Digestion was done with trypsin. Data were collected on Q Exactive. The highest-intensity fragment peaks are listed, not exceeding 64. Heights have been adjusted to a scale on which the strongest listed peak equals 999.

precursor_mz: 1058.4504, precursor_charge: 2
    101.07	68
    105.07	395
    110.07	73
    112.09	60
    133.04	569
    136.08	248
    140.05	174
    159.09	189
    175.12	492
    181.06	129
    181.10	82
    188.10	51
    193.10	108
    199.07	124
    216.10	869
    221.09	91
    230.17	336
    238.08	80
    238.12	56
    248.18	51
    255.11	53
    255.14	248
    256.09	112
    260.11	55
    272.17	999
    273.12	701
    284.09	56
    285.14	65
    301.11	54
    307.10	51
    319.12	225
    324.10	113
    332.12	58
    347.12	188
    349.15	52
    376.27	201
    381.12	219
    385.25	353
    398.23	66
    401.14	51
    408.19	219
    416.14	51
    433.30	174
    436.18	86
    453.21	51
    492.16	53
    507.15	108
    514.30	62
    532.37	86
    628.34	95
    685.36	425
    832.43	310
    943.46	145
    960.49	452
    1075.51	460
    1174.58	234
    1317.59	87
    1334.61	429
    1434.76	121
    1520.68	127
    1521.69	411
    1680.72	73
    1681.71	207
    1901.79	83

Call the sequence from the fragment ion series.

The precursor, m/z 1058.4504 with charge state 2+, has neutral mass 2114.886 Da.

y series (read from the C-terminus; start 19.018, water plus a proton):
y1 175.12: +156.10 = R
y2 272.17: +97.05 = P
y3 385.25: +113.08 = L/I
y4 514.30: +129.05 = E
y5 628.34: +114.04 = N
y6 685.36: +57.02 = G
y7 832.43: +147.07 = F
y8 960.49: +128.06 = Q
y9 1075.51: +115.02 = D
y10 1174.58: +99.07 = V
y11 1334.61: +160.03 = C(+57.02)
y12 1520.68: +186.07 = W
y13 1680.72: +160.04 = C(+57.02)
From the last y ion to the whole peptide (MH+): 435.17 = a gap that this step does not resolve

The b ladder begins at 1.007 (a proton) and is read from the N-terminus:
b2 216.10: +215.09 = possibly N + T, or Q + S (order not shown)
b3 273.12: +57.02 = G
b4 436.18: +163.06 = Y

What the steps support is [gap 215.09]GYC(+57.02)WC(+57.02)VDQFGNELPR; they leave the rest open. L is written for L/I.

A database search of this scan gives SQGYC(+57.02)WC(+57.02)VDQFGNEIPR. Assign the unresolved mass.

Gap 215.09 -> SQ (215.091)
Calculated mass 2114.894 Da; observed 2114.886 Da.

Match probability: 0.99
Fragment ions:
  175.12 y1 +R
  272.17 y2 +P
  385.25 y3 +I
  514.30 y4 +E
  628.34 y5 +N
  685.36 y6 +G
  832.43 y7 +F
  960.49 y8 +Q
  1075.51 y9 +D
  1174.58 y10 +V
  1334.61 y11 +C(+57.02)
  1520.68 y12 +W
  1680.72 y13 +C(+57.02)
  216.10 b2 +SQ
  273.12 b3 +G
  436.18 b4 +Y
  255.14 y2-NH3
  943.46 y8-NH3
  1317.59 y11-NH3
  199.07 b2-NH3
  255.11 b3-H2O
  256.09 b3-NH3
  188.10 a2
  408.19 a4
  193.10 int. GY-CO
  221.09 int. GY
  260.11 int. C(+57.02)V
  301.11 int. GNE
  319.12 int. C(+57.02)W-CO
  324.10 int. YC(+57.02)
  347.12 int. C(+57.02)W
  349.15 int. QGY
  381.12 int. GYC(+57.02)
  507.15 int. C(+57.02)WC(+57.02)
  101.07 imm(Q)
  112.09 imm(R-NH3)
  133.04 imm(C(cam))
  136.08 imm(Y)
  159.09 imm(W)